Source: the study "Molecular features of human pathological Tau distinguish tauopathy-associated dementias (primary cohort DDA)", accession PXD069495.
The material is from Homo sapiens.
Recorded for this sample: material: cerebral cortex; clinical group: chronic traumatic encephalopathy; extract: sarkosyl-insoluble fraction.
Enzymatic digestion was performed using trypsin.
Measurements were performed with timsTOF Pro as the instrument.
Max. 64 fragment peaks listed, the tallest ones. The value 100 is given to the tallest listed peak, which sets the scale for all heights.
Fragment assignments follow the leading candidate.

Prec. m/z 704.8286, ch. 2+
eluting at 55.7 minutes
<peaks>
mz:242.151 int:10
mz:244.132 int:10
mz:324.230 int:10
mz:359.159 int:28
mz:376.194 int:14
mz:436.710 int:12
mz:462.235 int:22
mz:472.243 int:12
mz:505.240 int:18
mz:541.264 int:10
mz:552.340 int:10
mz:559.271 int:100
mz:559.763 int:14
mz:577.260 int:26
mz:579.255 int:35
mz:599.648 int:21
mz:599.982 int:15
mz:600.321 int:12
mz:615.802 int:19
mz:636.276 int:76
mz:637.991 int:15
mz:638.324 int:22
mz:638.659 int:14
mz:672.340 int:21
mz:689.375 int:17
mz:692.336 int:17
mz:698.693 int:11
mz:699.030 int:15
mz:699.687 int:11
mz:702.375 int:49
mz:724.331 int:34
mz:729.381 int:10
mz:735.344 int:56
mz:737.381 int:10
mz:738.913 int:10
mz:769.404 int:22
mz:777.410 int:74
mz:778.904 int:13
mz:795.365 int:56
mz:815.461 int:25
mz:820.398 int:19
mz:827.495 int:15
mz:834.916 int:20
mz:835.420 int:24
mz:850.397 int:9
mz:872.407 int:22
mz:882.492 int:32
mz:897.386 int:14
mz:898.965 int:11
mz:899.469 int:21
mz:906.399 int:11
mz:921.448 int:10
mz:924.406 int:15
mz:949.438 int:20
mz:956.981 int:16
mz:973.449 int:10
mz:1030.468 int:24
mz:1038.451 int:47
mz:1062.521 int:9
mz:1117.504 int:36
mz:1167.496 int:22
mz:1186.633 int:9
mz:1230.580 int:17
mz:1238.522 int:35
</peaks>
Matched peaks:
y3 +WEK	462.235
y4 +D	577.260
y5 +F	724.331
y6 +A	795.365
y7 +E	924.406
y8 +N	1038.451
y9 +E	1167.496
y10 +A	1238.522
b3 +GIA	242.151
y7-H2O	906.399
Possible peptides:
* GIAENEAFDWEK [99%]
Elemental formula: C63H89N15O22; Calculated mass: 1407.6307 Da; Bond coverage: 8 of 11; From protein: Tau-tubulin kinase 1 (TTBK1, Q5TCY1); Location: 301-312; Species: Homo sapiens; Observed mass: 1407.643 Da; Residues the ladder does not order: G1-I2, W10-K12
Apparently also in the isolation window: SLDKDPLLLSGTHVMEGSGR [z=3] - y4 376.194, y5 505.240, b5 559.271, y6 636.276, y7 735.344, b7 769.404, y8 872.407, b8 882.492, y9 973.449, y10 1030.468, y11 1117.504, y12 1230.580